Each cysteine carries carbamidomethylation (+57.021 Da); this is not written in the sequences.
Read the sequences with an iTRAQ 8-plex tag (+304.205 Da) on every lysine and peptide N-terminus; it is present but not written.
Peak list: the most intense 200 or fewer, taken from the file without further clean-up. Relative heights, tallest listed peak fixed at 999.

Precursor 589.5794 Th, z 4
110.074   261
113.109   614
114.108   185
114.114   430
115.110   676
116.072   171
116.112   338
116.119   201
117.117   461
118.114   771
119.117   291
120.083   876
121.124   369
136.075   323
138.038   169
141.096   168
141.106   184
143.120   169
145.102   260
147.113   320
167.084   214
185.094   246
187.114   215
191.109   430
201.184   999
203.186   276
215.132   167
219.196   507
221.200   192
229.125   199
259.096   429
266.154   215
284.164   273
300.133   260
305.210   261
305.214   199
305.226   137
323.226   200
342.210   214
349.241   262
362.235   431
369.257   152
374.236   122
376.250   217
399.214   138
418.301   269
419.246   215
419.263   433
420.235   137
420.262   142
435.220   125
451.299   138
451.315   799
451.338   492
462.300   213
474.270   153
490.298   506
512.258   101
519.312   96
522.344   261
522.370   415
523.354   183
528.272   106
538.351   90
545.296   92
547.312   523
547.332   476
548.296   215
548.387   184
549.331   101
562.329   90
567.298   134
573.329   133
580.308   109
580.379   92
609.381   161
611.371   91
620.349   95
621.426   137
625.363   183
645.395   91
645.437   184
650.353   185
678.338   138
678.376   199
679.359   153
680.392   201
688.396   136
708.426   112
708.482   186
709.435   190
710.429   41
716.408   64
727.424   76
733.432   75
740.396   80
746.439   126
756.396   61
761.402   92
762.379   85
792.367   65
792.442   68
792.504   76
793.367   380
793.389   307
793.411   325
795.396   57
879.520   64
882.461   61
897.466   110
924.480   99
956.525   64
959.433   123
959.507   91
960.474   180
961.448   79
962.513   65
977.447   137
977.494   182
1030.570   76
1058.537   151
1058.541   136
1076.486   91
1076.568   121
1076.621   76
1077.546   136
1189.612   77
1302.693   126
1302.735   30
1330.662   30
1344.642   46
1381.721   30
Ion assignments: y1 at 451.315; y3 at 621.426; y11²⁺ at 733.432; b1 at 362.235; b2 at 419.263; b3 at 490.298; b4 at 547.312; b6 at 793.389; b10 at 1189.612; b11 at 1302.693; b9-H2O at 1058.537; a3 at 462.300; intact tag at 305.214; tag reporter at 113.109; tag reporter at 114.108; tag reporter at 114.114; tag reporter at 115.110; tag reporter at 116.112; tag reporter at 116.119; tag reporter at 117.117; tag reporter at 118.114; tag reporter at 119.117
Hits:
  GGAGMDPSVILDMVSVAK | 90%
Modified residues: only the fixed ones | Elemental formula: C88[13C]14H175N25[15N]2O31S2 | Calculated monoisotopic mass: 2354.2799 Da | Intensity explained: 28% | Bond coverage: 10 of 17 | Protein match: Ribosomal RNA-processing protein 42 (Ahy_B10g106337, A0A444XAI3) | Location: 246-263 | Neutral mass: 2354.288 Da

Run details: Source species: Arachis hypogaea. Conditions of this sample: run type: fraction series; material: shell; extract: high-pH reversed-phase peptide fraction; itraq channels: mixed treatment conditions. Digest: trypsin. Mass spectrometer used: TripleTOF 5600.